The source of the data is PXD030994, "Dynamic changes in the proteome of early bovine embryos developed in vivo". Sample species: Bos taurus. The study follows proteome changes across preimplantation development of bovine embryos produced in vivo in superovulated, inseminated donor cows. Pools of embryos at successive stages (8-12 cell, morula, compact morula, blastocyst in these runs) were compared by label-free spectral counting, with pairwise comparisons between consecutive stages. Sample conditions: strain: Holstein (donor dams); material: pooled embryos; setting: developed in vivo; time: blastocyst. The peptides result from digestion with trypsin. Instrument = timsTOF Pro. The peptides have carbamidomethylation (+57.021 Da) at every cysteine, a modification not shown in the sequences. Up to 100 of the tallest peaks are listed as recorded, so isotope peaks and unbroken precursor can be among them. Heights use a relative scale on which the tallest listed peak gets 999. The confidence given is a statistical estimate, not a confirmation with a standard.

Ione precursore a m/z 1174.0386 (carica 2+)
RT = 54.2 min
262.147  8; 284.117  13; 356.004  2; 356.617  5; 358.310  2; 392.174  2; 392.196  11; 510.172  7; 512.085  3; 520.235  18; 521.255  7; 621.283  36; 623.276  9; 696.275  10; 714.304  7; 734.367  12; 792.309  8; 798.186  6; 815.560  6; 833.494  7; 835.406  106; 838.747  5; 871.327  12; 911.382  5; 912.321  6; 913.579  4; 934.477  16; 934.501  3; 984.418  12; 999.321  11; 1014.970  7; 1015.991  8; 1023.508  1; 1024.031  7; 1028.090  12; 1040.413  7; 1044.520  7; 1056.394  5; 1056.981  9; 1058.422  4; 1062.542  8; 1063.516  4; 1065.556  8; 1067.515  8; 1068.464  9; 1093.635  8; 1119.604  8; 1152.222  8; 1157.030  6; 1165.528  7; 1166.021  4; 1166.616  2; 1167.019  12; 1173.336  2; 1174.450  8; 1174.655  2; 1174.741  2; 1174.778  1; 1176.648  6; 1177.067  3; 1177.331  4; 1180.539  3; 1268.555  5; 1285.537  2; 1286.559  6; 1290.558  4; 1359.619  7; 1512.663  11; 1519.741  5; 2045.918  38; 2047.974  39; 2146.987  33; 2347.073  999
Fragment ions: 262.147 -> y2; 520.235 -> y4; 621.283 -> y5; 734.367 -> y6; 835.406 -> y7; 934.477 -> y8; 1062.542 -> y9; 1519.741 -> y13; 2045.918 -> y18; 2146.987 -> y19; 1058.422 -> b10; 1285.537 -> b12; 1512.663 -> b14; 1044.520 -> y9-H2O; 1014.970 -> y18-NH3++; 284.117 -> b3-H2O; 696.275 -> b7-NH3; 911.382 -> b9-H2O; 1040.413 -> b10-H2O; 1165.528 -> parent-NH3++; 2347.073 -> parent; 1166.021 -> parent-NH3++ M+1
Best candidate: EATPEGQDTENIQVTLTEESR [fairly confident, 90%]
Mass error: -8.4 ppm
Matched intensity: 80%
Cleavages seen: 11 of 20
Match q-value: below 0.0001
Protein match: Multidrug resistance-associated protein 4 (LOC515333, G3MW12)
Order taken from the database: E1-A2, P4-D8, T9-E10, N11-I12, S20-R21